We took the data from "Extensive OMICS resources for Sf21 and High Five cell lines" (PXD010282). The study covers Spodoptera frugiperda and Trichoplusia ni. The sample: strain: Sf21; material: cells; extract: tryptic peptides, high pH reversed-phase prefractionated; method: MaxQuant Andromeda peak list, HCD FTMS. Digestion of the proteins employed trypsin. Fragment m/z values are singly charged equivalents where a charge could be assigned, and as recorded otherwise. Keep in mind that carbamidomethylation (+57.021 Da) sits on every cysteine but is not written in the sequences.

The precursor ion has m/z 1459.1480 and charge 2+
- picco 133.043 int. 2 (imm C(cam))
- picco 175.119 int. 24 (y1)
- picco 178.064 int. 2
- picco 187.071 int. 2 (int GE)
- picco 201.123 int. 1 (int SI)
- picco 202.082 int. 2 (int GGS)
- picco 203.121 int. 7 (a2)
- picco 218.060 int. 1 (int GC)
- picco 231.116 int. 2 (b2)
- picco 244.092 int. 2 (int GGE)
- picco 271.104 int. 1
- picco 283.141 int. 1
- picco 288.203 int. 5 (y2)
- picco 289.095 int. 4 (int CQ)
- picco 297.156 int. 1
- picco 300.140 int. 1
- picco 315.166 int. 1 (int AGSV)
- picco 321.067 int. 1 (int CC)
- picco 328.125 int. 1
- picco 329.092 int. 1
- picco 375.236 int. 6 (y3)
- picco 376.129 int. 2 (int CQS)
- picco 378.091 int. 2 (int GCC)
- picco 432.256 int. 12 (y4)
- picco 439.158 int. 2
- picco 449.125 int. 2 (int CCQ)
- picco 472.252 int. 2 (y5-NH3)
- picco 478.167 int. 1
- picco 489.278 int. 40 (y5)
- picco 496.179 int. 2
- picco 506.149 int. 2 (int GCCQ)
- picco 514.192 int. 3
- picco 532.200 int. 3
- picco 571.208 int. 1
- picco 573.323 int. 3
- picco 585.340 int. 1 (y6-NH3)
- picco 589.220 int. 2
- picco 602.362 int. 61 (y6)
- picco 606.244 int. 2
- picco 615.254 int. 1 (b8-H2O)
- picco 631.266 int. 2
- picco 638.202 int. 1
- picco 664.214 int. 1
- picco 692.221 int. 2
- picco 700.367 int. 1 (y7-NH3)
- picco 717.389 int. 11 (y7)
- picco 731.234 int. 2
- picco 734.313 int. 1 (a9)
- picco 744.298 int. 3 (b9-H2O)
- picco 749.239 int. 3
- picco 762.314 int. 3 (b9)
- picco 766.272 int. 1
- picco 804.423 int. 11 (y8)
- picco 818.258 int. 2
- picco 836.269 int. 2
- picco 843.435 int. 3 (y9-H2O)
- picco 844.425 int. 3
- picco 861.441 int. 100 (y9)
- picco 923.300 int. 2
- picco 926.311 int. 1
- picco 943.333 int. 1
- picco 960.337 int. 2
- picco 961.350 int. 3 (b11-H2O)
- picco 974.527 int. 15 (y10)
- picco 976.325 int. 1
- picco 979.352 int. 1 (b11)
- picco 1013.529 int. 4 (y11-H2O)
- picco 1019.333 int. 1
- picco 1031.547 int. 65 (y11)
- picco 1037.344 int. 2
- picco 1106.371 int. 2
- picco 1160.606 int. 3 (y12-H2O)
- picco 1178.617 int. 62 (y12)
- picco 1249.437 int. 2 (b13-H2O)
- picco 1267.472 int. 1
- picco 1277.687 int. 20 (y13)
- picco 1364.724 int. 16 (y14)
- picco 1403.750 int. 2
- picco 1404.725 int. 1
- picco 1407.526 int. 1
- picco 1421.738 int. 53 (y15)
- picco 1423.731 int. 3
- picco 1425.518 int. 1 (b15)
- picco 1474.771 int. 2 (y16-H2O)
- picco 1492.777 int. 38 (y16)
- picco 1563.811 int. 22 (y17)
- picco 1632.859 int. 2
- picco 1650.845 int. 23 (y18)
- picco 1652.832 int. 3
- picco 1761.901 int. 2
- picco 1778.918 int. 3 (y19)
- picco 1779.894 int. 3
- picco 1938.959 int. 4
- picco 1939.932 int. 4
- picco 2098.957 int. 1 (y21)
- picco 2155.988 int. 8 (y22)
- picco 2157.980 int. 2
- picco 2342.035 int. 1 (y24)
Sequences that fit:
1) MVGGSSGGEGCCQSAAGSVFGIGSDIGGSIR, confident
Chemical formula: C116H189N37O45S3 | Calculated mass: 2916.2800 Da | Intensity explained: 88% | Backbone bonds with an ion: 24 of 30 | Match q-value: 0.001 | Measured neutral mass: 2916.281 Da | Stretches of unproven order: M1-V2, G3-G7, G8-E9